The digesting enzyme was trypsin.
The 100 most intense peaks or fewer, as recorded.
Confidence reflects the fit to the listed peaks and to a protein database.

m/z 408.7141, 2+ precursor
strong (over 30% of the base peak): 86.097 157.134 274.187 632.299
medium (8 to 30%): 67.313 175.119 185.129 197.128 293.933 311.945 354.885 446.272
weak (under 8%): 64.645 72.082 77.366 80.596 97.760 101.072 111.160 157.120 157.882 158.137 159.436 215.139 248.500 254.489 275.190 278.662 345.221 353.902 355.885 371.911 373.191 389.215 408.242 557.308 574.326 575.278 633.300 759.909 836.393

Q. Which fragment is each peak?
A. 175.119 y1, 274.187 y2, 389.215 y3, 575.278 y5, 632.299 y6, 373.191 y7++, 185.129 b2, 157.134 a2, 72.082 immonium V, 86.097 immonium L/I, 158.137 a2 isotope, 275.190 y2 isotope, 633.300 y6 isotope

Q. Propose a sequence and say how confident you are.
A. ALGGEDVR (confidence 99%)

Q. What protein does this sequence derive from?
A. Alpha-2-HS-glycoprotein (AHSG, P12763, Bos taurus), residues 238 to 245.